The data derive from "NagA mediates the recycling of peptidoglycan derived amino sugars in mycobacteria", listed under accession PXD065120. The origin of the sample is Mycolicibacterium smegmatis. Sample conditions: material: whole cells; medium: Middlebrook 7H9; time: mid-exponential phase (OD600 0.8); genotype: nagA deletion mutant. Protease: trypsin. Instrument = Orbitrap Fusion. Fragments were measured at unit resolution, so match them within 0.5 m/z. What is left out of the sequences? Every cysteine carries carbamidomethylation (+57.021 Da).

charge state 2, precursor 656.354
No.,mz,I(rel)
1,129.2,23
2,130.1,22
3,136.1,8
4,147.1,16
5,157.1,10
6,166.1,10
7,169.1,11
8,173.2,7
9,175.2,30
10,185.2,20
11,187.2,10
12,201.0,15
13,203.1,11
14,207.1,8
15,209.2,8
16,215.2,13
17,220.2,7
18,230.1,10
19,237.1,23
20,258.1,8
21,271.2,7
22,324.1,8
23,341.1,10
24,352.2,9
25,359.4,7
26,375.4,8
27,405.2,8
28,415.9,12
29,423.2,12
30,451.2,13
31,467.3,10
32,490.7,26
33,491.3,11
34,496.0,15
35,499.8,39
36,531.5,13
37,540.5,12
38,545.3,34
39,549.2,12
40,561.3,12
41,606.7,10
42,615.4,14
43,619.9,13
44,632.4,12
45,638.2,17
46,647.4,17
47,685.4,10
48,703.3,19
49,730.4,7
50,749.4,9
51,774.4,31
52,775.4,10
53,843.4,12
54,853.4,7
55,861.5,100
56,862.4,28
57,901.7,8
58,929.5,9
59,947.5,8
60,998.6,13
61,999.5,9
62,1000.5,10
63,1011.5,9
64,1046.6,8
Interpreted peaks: 175.2 is y1 +R, 359.4 is y3 +AL, 561.3 is y5 +TT, 632.4 is y6 +A, 703.3 is y7 +A, 352.2 is y7 2+, 774.4 is y8 +A, 861.5 is y9 +S, 998.6 is y10 +H, 499.8 is y10 2+, 215.2 is b2 +VD, 451.2 is b4 +VH, 157.1 is y1-H2O, 271.2 is y2-NH3, 615.4 is y6-NH3, 187.2 is a2, 423.2 is a4, 647.4 is parent-H2O 2+, 775.4 is y8 M+1, 862.4 is y9 M+1, 999.5 is y10 M+1
Interpretation: VDVHSAAATTALR
Confidence: 0.99
Next best: none
Theoretical neutral mass: 1310.6943 Da
Intensity explained: 44%
Protein: Amidohydrolase 3 (MSMEI_3771, I7GCB4)
Location: 137-149
Order not shown by the fragments: V1-D2, A11-L12